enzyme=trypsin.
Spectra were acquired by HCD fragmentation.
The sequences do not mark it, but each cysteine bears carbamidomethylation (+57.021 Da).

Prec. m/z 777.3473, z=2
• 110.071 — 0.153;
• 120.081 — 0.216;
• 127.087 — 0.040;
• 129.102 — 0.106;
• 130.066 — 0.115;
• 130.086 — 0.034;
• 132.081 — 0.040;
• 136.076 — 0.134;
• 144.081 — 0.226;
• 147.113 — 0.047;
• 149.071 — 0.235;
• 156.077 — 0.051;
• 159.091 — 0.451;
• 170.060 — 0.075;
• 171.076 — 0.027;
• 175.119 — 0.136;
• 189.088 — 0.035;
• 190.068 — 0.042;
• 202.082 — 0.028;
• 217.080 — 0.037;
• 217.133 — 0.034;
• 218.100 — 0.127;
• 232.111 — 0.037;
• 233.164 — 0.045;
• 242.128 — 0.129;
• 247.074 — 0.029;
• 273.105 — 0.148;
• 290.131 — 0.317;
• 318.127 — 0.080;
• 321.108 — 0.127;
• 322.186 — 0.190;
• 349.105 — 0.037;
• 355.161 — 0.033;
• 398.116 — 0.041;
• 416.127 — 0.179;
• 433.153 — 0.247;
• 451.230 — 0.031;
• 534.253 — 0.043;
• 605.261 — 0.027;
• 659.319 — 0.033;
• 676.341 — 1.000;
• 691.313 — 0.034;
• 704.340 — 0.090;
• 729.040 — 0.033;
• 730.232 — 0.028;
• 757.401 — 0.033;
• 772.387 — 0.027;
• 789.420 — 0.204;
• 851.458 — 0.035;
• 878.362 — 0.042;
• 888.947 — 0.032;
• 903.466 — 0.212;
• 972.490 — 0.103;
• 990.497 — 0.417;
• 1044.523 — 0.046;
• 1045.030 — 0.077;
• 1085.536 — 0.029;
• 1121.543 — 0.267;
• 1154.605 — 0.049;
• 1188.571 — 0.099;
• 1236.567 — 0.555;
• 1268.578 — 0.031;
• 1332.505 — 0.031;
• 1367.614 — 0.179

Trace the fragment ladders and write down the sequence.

The precursor's neutral mass is 1552.680 Da, given m/z 777.3473 and charge 2+.

y ladder from the C-terminus, baseline water + proton = 19.018:
y1 175.119: +156.101 = R
y2 322.186: +147.067 = F
y3 451.230: +129.044 = E
y5 676.341: +225.111 = a gap, perhaps P + Q
y6 789.420: +113.079 = L/I
y7 903.466: +114.046 = N
y8 990.497: +87.031 = S
y9 1121.543: +131.046 = M
y10 1236.567: +115.024 = D
y11 1367.614: +131.047 = M
The whole peptide (MH+) lies 186.07 above the last y ion, matching W

Reading from the N-terminal end, the b series starts at a proton (1.007):
b2 318.127: +317.120 = a gap, perhaps M + W
b3 433.153: +115.026 = D
b? 878.362: +445.209 = a stretch of undetermined residues

Combined: WMDMSNL[225.111]EFR. These steps give only the mass of each gap. L stands for leucine or isoleucine, which have the same mass.

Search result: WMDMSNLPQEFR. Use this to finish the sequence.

225.111: PQ, 225.111 by calculation
Calculated mass 1552.680 Da; observed 1552.680 Da.

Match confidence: secure, 99%
Interpreted peaks:
mz,ion
120.081,immonium F
159.091,immonium W
175.119,y1
202.082,internal-SN
247.074,internal-MD
290.131,a2
318.127,b2
322.186,y2
355.161,internal-PQE
433.153,b3
451.230,y3
659.319,y5-NH3
676.341,y5
789.420,y6
878.362,b7
903.466,y7
972.490,y8-H2O
990.497,y8
1121.543,y9
1236.567,y10
1367.614,y11